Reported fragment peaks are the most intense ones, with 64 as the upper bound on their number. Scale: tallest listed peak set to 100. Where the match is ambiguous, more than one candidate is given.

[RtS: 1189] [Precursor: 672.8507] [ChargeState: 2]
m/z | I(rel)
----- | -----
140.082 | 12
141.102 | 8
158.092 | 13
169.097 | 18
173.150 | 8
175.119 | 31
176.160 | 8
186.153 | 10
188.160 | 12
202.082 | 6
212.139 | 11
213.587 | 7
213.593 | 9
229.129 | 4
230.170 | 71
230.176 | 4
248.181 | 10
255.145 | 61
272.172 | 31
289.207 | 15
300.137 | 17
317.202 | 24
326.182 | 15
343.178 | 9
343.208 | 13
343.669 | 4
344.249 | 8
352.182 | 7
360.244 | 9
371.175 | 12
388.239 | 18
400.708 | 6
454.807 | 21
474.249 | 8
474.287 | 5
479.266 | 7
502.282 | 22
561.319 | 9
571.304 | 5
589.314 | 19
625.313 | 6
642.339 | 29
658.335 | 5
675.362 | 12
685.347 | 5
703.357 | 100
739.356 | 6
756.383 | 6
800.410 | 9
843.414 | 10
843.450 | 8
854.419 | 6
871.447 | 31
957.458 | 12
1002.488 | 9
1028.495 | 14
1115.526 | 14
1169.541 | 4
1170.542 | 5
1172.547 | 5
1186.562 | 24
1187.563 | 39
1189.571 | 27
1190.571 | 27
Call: [TMT6plex]-SANSNPAMAPR, probability 99%
Formula: C52[13C]4H94N17[15N]O18S | Mass error: +3.7 ppm | Cleavages seen: 10 of 10
Fragment matches: 141.102 int(PA-CO) | 158.092 y1-NH3 | 169.097 int(PA) | 175.119 y1 | 202.082 int(NS) | 230.170 cleaved tag | 255.145 y2-NH3 | 272.172 y2 | 289.207 a1 | 300.137 int(PAM) | 317.202 b1 | 326.182 y3-NH3 | 343.208 y3 | 360.244 a2 | 371.175 int(PAMA) | 388.239 b2 | 474.249 y4 | 474.287 a3 | 502.282 b3 | 561.319 a4 | 571.304 b4-H2O | 589.314 b4 | 625.313 y6-NH3 | 642.339 y6 | 675.362 a5 | 685.347 b5-H2O | 703.357 b5 | 739.356 y7-NH3 | 756.383 y7 | 800.410 b6 | 843.414 y8 | 843.450 a7 | 854.419 b7-NH3 | 871.447 b7 | 957.458 y9 | 1002.488 b8 | 1028.495 y10

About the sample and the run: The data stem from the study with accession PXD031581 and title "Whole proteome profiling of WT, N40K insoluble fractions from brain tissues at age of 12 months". Organism: Mus musculus. The sample: run type: fraction series; material: hippocampus; time: 12 months of age; extract: RIPA-insoluble fraction (8 M urea, 2% SDS); tmt mix: wild type and N40K transgenic; fraction: 29. Proteins were proteolysed with trypsin. Note that the data were acquired on Q Exactive HF with HCD fragmentation.